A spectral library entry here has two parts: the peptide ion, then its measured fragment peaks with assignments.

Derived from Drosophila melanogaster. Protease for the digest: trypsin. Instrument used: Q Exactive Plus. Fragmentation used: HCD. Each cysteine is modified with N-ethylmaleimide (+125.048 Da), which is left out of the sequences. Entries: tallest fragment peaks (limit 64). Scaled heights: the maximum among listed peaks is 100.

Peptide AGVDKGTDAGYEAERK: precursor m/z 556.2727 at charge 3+
129.066: 10 "b2"
129.102: 53 "y1-18"
136.076: 100 "immonium Y"
141.188: 8
143.866: 7
145.002: 7
147.113: 18 "y1"
153.102: 9
160.495: 8
165.878: 8
175.119: 11
188.576: 9
199.119: 8
224.969: 21
228.135: 14 "b3"
303.214: 16 "y2"
307.667: 28 "y5-18(2+)"
316.671: 12 "y5(2+)"
343.160: 13 "b4"
375.198: 14
398.202: 20 "y6(2+)"
426.714: 23 "y7(2+)"
432.257: 16 "y3"
436.710: 9 "b10(2+)"
462.232: 32 "y8(2+)"
503.294: 69 "y4"
504.242: 12
510.718: 10
532.594: 23 "y15(3+)"
548.694: 10
550.268: 21 "p-18(3+)"
550.604: 24 "p-18(3+) isotope"
598.782: 30 "y11(2+)"
614.327: 15 "y5-18"
632.337: 67 "y5"
662.831: 29 "y12(2+)"
667.306: 11
669.330: 12
720.343: 37 "y13(2+)"
744.353: 28 "b8"
753.859: 9
769.870: 11 "y14(2+)"
795.401: 26 "y6"
798.386: 22 "y15(2+)"
852.420: 16 "y7"
871.369: 8
872.411: 59 "b10"
923.457: 12 "y8"
958.986: 10
1305.168: 11
1716.514: 13
Assignment confidence: almost certain

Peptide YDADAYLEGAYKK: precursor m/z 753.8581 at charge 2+
110.072: 10
129.102: 41 "y1-18"
130.086: 8 "y1-17"
136.076: 80 "immonium Y"
147.113: 26 "y1"
157.061: 10
175.071: 9
175.119: 19
185.165: 7
186.124: 7
187.071: 10 "internal DA"
187.144: 8
199.071: 7
201.124: 6
207.113: 9
229.118: 9
233.093: 16
251.103: 34 "a2"
258.108: 13 "internal ADA"
275.208: 14 "y2"
279.098: 80 "b2"
286.103: 36
292.165: 6 "internal YK"
302.098: 15 "internal DAD"
304.114: 36
316.150: 7
350.135: 25 "b3"
373.136: 14 "internal DADA"
375.187: 10
403.183: 26
421.171: 8 "internal ADAY"
432.220: 9
438.272: 14 "y3"
447.151: 6 "b4-18"
465.162: 28 "b4"
491.177: 6
498.256: 6
508.204: 8 "a5"
516.267: 9
521.782: 8 "y9(2+)"
536.199: 19 "b5"
547.247: 8
566.331: 30 "y5"
579.296: 8 "y10(2+)"
614.814: 37 "y11(2+)"
672.328: 18 "y12(2+)"
673.851: 7
693.844: 6
695.372: 32 "y6"
725.841: 7
743.368: 100
744.852: 10 "p-18(2+)"
745.363: 6
808.457: 50 "y7"
906.949: 9
944.378: 16
971.520: 53 "y8"
989.436: 40
1042.557: 41 "y9"
1057.459: 11
1102.520: 28
1157.585: 33 "y10"
1228.621: 36 "y11"
1343.648: 14 "y12"
Assignment confidence: almost certain

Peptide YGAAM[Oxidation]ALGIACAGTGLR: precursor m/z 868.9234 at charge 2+
120.081: 12
129.103: 8
136.076: 14 "immonium Y"
147.113: 7
166.086: 7
175.119: 13 "y1"
183.149: 8
185.128: 4 "internal AL"
195.113: 14
211.144: 8
219.080: 8 "internal AM[Oxidation]"
221.092: 8 "b2"
243.109: 8
283.144: 6
290.117: 9 "internal AAM[Oxidation]"
292.129: 25 "b3"
300.130: 9
311.139: 5
325.187: 7
332.165: 4 "internal M[Oxidation]AL"
335.172: 5 "a4"
347.138: 5 "internal GAAM[Oxidation]"
363.167: 7 "b4"
389.183: 4 "internal M[Oxidation]ALG"
405.214: 6
446.203: 11 "b5-64"
482.207: 4 "a5"
503.296: 6 "y5"
507.791: 26
510.202: 8 "b5"
512.199: 10
517.241: 13 "b6-64"
531.260: 7
536.219: 5
553.245: 4 "a6"
574.331: 6 "y6"
581.239: 9 "b6"
609.252: 7
612.858: 11
630.327: 9 "b7-64"
666.329: 7 "a7"
694.322: 9 "b7"
751.344: 6 "b8"
802.389: 18 "y7"
805.933: 17
836.926: 10 "p-64(2+)"
864.428: 5 "b9"
873.425: 50 "y8"
986.508: 17 "y9"
1014.574: 24
1022.568: 16
1043.531: 100 "y10"
1123.619: 4
1130.594: 7
1147.541: 6
1156.615: 39 "y11"
1190.589: 4
1224.710: 8
1227.653: 35 "y12"
1310.691: 7 "y13-64"
1324.727: 20
1374.689: 11 "y13"
1400.722: 5
1401.724: 6
Assignment confidence: almost certain

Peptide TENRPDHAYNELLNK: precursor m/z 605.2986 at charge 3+
129.102: 71 "y1-18"
130.086: 19 "y1-17"
136.076: 22 "immonium Y"
147.113: 34 "y1"
173.128: 27
175.119: 12
186.123: 15
197.128: 10
201.123: 9
203.102: 13 "a2"
207.112: 7
225.206: 8
226.118: 17
231.097: 11 "b2"
242.150: 7
244.093: 6 "internal EN"
244.129: 9 "y2-17"
261.156: 23 "y2"
262.150: 9
282.181: 8
294.181: 13
312.176: 6
313.186: 10
365.218: 8
374.239: 12 "y3"
411.697: 42
425.694: 46 "b7(2+)"
447.214: 18
455.238: 35
461.213: 52 "b8(2+)"
469.313: 7 "y4-18"
498.240: 6
498.735: 9
528.602: 14 "y13(3+)"
528.745: 10
541.343: 8
542.741: 8 "b9(2+)"
543.960: 19
554.760: 15
582.297: 6
599.295: 18 "p-18(3+)"
599.626: 22 "p-17(3+)"
599.764: 20 "b10(2+)"
617.976: 6
655.280: 8 "b11-18(2+)"
664.286: 100 "b11(2+)"
698.418: 6
713.322: 23 "b6"
720.830: 51 "b12(2+)"
726.854: 6
730.405: 17 "y6"
773.393: 7
777.369: 14 "b13(2+)"
792.399: 21 "y13(2+)"
834.392: 8 "b14(2+)"
834.882: 15
850.374: 10 "b7"
893.471: 33 "y7"
909.470: 18
921.415: 9 "b8"
925.415: 7
964.507: 17 "y8"
997.528: 16
1108.512: 10
Assignment confidence: almost certain

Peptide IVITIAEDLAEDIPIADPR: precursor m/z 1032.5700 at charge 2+
147.113: 5
159.092: 3
175.119: 11 "y1"
183.149: 3 "internal IP-28"
185.165: 6 "a2"
187.144: 5 "internal IT-28"
197.129: 4 "internal IT-18"
199.181: 4
201.124: 3
211.145: 3 "internal IP"
213.160: 14 "b2"
215.139: 9 "internal IT"
226.119: 3
227.176: 4
228.135: 4
261.161: 3
272.172: 100 "y2"
296.197: 4
310.213: 4 "internal ITI-18"
313.187: 4
326.245: 4 "b3"
327.203: 3
328.224: 3 "internal ITI"
387.199: 3 "y3"
402.162: 4
409.281: 22 "b4-18"
427.292: 12 "b4"
458.237: 4 "y4"
480.317: 3
498.330: 6
515.248: 3
522.366: 10 "b5-18"
539.330: 10
540.376: 5 "b5"
593.403: 3 "b6-18"
609.361: 2
611.413: 4 "b6"
625.323: 3
627.373: 3
643.332: 2
668.373: 44 "y6"
686.401: 3
696.358: 2
740.457: 3 "b7"
781.458: 12 "y7"
837.474: 4 "b8-18"
855.483: 11 "b8"
888.471: 3
896.487: 9 "y8"
950.562: 3 "b9-18"
968.569: 5 "b9"
1025.528: 13 "y9"
1030.552: 3
1039.613: 4 "b10"
1077.555: 4
1096.565: 18 "y10"
1209.650: 7 "y11"
1283.678: 4 "b12"
1324.675: 10 "y12"
1453.719: 8 "y13"
1524.755: 19 "y14"
1637.846: 3 "y15"
1738.884: 3 "y16"
1841.917: 3
Assignment confidence: highly likely

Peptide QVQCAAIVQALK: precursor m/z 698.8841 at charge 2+
97.170: 9
101.071: 23 "a1"
102.055: 10
110.072: 16
120.081: 36
129.102: 45 "y1-18"
130.065: 8
130.087: 9 "y1-17"
136.076: 35
147.113: 23 "y1"
175.119: 21
183.113: 14
183.149: 6
185.165: 9
197.129: 12
200.140: 21 "a2"
201.123: 6
210.124: 7 "b2-18"
214.086: 10
215.139: 29
219.117: 11
228.135: 16 "b2"
243.134: 14
247.111: 11
249.160: 9
251.122: 12
279.117: 15
294.181: 12
339.166: 17 "b3-17"
360.196: 9
372.159: 93
388.154: 10
390.169: 25
443.232: 15
459.292: 6 "y4"
469.755: 13
471.227: 22
489.239: 9
504.316: 9
558.363: 15 "y5"
566.240: 18 "b4-18"
576.315: 11
665.882: 6
666.331: 7
671.446: 7 "y6"
689.880: 36 "p-18(2+)"
695.282: 31
710.358: 8
742.483: 14 "y7"
789.398: 8
793.859: 6
794.351: 100
813.521: 8 "y8"
845.513: 8
907.435: 79
910.546: 6
911.987: 6
938.502: 14
1006.503: 40
1041.579: 14 "y9"
1089.540: 9
1100.643: 6
1153.539: 6
1169.638: 27 "y10"
Assignment confidence: almost certain